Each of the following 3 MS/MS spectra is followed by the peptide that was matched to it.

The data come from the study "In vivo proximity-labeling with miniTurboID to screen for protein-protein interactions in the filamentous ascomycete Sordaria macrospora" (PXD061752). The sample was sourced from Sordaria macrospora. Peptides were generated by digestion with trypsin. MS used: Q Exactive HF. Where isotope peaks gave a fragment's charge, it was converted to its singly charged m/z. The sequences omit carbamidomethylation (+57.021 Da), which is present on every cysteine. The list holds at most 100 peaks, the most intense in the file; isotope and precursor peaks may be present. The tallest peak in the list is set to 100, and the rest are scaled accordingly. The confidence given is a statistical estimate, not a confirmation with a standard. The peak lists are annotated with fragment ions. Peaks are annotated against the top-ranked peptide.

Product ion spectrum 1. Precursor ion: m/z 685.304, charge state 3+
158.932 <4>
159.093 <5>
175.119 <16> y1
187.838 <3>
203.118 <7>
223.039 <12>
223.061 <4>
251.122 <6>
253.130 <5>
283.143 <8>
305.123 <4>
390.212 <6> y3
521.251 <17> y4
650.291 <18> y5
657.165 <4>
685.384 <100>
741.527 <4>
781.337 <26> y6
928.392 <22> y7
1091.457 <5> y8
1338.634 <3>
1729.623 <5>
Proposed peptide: LDKDTNEFYFMEMNTR
Reliability: fairly high
Modifications: none | Monoisotopic mass: 2052.8921 Da | Species: Sordaria macrospora | Precursor neutral mass: 2052.890 Da | Specificity: one end was not made by the enzyme

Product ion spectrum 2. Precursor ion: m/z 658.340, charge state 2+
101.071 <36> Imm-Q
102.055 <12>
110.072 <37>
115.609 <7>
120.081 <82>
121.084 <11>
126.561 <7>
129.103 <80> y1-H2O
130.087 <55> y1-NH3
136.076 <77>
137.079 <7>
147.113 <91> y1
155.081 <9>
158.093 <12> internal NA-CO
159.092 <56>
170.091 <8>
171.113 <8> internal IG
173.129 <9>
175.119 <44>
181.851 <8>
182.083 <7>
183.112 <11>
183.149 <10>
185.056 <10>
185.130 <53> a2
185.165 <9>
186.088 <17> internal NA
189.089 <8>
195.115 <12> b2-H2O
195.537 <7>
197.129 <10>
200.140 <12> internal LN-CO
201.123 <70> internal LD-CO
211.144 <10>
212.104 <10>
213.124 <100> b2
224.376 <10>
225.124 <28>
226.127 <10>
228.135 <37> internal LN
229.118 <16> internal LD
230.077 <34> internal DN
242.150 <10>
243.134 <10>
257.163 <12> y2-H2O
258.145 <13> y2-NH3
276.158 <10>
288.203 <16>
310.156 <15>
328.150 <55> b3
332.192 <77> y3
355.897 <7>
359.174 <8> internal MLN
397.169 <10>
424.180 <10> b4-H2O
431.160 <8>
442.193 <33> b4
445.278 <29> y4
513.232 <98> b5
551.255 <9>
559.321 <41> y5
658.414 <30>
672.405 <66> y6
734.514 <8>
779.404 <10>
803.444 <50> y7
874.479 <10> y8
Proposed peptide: [+27.9949]-ALDNAMLNIGQK
Reliability: fairly high
Modifications: formylation on the N-terminus | Monoisotopic mass: 1314.6602 Da | Species: Sordaria macrospora | Precursor neutral mass: 1314.665 Da

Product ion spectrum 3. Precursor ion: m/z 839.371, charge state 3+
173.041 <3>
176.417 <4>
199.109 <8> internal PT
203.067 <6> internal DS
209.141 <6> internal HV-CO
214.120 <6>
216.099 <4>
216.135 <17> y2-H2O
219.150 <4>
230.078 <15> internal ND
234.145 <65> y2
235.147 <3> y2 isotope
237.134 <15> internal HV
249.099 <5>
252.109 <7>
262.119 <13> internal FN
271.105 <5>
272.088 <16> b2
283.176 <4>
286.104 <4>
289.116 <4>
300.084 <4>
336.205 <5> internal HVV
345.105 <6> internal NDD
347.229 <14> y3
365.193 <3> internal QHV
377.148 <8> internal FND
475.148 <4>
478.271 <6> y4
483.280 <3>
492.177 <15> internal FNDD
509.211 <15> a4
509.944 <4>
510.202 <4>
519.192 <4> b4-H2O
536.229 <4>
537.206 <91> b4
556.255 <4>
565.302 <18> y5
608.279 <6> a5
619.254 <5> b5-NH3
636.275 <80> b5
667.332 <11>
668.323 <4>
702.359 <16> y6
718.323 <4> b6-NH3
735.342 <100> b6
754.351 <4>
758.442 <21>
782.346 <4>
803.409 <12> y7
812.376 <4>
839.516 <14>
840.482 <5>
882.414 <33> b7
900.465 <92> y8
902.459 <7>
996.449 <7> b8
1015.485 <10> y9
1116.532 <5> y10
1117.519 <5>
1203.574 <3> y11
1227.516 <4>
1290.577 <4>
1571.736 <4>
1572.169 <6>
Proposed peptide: [+27.9949]-NEQHVVFNDDSSTDPTHSMLSK
Reliability: fairly high
Modifications: formylation on the N-terminus | Monoisotopic mass: 2515.0921 Da | Species: Sordaria macrospora | Precursor neutral mass: 2515.091 Da